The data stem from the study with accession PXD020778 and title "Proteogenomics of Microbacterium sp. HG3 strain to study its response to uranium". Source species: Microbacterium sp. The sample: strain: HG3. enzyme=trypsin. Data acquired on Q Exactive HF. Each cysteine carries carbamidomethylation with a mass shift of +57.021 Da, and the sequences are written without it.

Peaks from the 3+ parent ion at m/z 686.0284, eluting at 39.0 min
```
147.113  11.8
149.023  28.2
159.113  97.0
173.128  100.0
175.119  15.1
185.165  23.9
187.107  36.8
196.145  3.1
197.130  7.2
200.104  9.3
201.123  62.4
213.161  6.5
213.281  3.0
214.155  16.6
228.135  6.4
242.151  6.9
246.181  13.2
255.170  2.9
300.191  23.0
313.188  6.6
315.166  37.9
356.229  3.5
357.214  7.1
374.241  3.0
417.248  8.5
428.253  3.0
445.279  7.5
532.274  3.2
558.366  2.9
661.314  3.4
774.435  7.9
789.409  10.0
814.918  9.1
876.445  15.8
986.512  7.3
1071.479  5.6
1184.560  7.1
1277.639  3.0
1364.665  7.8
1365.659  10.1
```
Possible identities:
- SVQIAQADRTPDSELAQVK, 99%
Molecular formula: C86H146N26O32; Monoisotopic mass: 2055.0596 Da; Share of listed intensity explained: 40%; Observed mass: 2055.063 Da
What each peak is:
- a2, 159.113
- b3, 315.166
- b2, 187.107
- y2, 246.181
- y1, 147.113
- y15^2, 814.918
- y7, 774.435
- y4, 445.279
- y9, 986.512
- y3-NH3, 357.214
- int QIA, 313.188
- y3-H2O, 356.229
- y3, 374.241
- b4, 428.253
- y5, 558.366